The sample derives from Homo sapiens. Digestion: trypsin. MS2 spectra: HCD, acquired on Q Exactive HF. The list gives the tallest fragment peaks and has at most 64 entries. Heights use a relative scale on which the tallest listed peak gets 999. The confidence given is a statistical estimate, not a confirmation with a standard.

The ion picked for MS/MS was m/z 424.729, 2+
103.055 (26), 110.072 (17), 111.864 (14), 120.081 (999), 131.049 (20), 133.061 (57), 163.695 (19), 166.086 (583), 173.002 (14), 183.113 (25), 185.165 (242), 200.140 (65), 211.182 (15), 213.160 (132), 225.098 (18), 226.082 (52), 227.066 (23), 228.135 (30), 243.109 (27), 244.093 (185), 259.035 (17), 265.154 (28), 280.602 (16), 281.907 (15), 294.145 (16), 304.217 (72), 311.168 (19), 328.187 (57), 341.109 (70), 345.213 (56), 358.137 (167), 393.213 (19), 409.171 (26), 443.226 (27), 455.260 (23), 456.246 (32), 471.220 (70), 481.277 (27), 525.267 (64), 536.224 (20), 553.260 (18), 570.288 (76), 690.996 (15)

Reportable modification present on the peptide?
No, there is none to report.

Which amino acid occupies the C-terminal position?
F, that is, phenylalanine.

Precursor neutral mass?
847.443 Da [(m/z − 1.00728) × 2].

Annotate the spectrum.
120.081 [immonium F], 166.086 [y1], 185.165 [a2], 244.093 [internal DQ], 358.137 [internal DQN], 213.160 [b2], 570.288 [b5], 471.220 [internal DQNI], 200.140 [internal NI-CO], 328.187 [b3], 456.246 [b4], 228.135 [internal NI], 243.109 [internal QN], 393.213 [y3], 553.260 [b5-NH3]

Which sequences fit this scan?
LVDQNIF
Estimated confidence: 0.90

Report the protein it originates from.
Cathepsin D (CTSD, P07339), residues 223 to 229.